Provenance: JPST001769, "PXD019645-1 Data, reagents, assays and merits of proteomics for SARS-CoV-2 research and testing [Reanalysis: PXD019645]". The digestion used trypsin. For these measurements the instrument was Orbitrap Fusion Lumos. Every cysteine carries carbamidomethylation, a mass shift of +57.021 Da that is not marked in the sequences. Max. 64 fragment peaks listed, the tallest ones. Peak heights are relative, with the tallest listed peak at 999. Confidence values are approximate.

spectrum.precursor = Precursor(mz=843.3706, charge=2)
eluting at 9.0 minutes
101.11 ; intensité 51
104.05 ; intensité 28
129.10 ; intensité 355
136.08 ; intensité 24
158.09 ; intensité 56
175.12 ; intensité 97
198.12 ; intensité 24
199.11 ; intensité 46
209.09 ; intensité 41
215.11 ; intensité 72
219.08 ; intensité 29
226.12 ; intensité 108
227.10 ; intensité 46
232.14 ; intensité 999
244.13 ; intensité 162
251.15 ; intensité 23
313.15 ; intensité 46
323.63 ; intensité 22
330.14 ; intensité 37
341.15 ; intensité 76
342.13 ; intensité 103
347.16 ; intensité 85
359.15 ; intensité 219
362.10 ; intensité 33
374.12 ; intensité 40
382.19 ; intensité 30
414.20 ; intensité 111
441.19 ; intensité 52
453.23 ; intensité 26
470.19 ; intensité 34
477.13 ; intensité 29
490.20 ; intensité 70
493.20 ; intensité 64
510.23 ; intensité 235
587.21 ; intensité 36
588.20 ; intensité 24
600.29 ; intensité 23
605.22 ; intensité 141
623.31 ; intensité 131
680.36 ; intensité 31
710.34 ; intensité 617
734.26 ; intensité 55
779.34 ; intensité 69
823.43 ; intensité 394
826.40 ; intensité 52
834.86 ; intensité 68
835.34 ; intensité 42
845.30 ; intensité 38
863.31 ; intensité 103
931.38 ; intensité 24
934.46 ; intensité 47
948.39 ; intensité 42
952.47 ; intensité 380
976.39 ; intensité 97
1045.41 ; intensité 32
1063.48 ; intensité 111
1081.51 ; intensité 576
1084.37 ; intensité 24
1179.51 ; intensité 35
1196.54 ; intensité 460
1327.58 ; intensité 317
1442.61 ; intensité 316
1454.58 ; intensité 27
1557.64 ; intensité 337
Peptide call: KDDMDEEISIYDGR (0.99)
Chemical formula: C69H108N18O29S
Calculated monoisotopic mass: 1684.7250 Da
Error: +1.0 ppm
Assigned peaks:
mz,ion
101.11,a(1)
104.05,Imm-M
136.08,Imm-Y
158.09,y(1)-17
175.12,y(1)
215.11,y(2)-17
226.12,b(2)-18
227.10,b(2)-17
232.14,y(2)
244.13,b(2)
330.14,y(3)-17
341.15,b(3)-18
342.13,b(3)-17
347.16,y(3)
359.15,b(3)
362.10,DDM internal
374.12,DEE internal
477.13,DDMD internal
490.20,b(4)
493.20,y(4)-17
510.23,y(4)
587.21,b(5)-18
588.20,b(5)-17
605.22,b(5)
623.31,y(5)
710.34,y(6)
734.26,b(6)
823.43,y(7)
834.86,parent-17^2+
845.30,b(7)-18
863.31,b(7)
934.46,y(8)-18
948.39,a(8)
952.47,y(8)
976.39,b(8)
1045.41,b(9)-18
1081.51,y(9)
1179.51,y(10)-17
1196.54,y(10)
1327.58,y(11)
1442.61,y(12)
1454.58,b(12)
1557.64,y(13)